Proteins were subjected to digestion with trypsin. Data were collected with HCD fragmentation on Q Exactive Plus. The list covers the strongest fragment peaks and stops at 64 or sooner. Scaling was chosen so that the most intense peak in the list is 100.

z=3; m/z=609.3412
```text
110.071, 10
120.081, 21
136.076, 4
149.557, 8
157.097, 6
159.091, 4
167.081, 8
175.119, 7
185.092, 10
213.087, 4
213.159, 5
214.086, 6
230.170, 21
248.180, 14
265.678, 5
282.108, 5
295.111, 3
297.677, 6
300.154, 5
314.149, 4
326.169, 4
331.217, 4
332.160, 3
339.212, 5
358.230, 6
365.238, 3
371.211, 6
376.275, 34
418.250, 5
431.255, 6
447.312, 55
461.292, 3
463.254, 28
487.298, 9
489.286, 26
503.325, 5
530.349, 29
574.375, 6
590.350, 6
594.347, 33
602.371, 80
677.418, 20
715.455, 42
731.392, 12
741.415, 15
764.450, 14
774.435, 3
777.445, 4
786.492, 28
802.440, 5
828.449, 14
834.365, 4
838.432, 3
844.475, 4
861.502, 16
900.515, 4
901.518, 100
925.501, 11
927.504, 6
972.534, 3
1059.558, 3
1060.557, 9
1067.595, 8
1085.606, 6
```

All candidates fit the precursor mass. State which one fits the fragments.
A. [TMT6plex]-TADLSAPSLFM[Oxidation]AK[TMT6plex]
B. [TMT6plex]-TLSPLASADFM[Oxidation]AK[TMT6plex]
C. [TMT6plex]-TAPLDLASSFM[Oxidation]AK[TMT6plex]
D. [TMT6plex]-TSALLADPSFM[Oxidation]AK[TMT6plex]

It is D, [TMT6plex]-TSALLADPSFM[Oxidation]AK[TMT6plex]. Per candidate, the matched b and y ions number 9 for A, 8 for B, 9 for C and 17 for D.

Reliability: firm, 99%
Annotated peaks: 120.081 [imm F] | 157.097 [PS-CO internal] | 167.081 [PS-H2O internal] | 185.092 [PS internal] | 213.087 [DP internal] | 230.170 [cleaved tag] | 265.678 [y3-CH4SO++] | 295.111 [FM[Oxidation] internal] | 297.677 [y3++] | 300.154 [LAD internal] | 314.149 [PSF-H2O internal] | 331.217 [b1] | 332.160 [PSF internal] | 339.212 [y4-CH4SO++] | 371.211 [y4++] | 376.275 [y1] | 418.250 [b2] | 431.255 [y6-CH4SO++] | 447.312 [y2] | 461.292 [a3] | 463.254 [y6++] | 489.286 [b3] | 530.349 [y3-CH4SO] | 574.375 [a4] | 594.347 [y3] | 602.371 [b4] | 677.418 [y4-CH4SO] | 715.455 [b5] | 741.415 [y4] | 764.450 [y5-CH4SO] | 786.492 [b6] | 828.449 [y5] | 861.502 [y6-CH4SO] | 901.518 [b7] | 925.501 [y6] | 1067.595 [b9-H2O] | 1085.606 [b9]